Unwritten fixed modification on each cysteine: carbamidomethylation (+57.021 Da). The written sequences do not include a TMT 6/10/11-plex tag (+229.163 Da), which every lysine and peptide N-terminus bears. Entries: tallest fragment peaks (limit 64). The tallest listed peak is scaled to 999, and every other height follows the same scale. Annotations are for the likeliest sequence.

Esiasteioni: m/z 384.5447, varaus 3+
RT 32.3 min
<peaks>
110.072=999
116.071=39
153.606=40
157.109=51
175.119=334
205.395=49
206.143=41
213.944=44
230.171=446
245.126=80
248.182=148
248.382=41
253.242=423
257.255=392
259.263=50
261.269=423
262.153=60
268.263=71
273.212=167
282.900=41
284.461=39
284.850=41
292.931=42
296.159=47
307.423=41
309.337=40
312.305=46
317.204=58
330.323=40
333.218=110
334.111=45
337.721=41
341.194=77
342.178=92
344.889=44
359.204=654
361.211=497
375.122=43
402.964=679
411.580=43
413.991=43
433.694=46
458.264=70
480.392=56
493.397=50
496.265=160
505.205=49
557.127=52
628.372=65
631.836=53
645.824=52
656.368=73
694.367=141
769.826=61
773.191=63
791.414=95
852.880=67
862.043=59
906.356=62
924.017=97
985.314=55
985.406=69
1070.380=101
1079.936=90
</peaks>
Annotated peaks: 110.072 = imm(H), 157.109 = y1-H2O, 175.119 = y1, 230.171 = cleaved tag, 245.126 = y2-NH3, 262.153 = y2, 296.159 = PPT internal, 333.218 = a1, 341.194 = y3-H2O, 342.178 = y3-NH3, 359.204 = y3, 361.211 = b1, 458.264 = b2, 496.265 = y4, 628.372 = a4, 656.368 = b4, 694.367 = y6, 791.414 = y7
Sequence: MPPTHPSR (prob. 99%)
Chemical formula: C47[13C]4H83N14[15N]O13S; Theoretical neutral mass: 1150.6120 Da; Error: +0.2 ppm; Explained intensity: 48%; Bond coverage: 6 of 7; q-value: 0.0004; Protein: 14-3-3 protein epsilon (MGAL_10B073787, A0A8B6CCD5); Location: 168-175; Neutral mass: 1150.612 Da

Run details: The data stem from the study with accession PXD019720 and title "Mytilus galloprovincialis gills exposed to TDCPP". The specimen is from Mytilus galloprovincialis. Sample details: run type: fraction series; material: gills; mixed conditions: control, solvent control (acetone) and TDCPP 10 µg/L at 7 and 28 days; extract: high pH reversed-phase peptide fraction; fraction: fraction 8. The digest was prepared with trypsin. Spectra were acquired on LTQ Orbitrap Elite.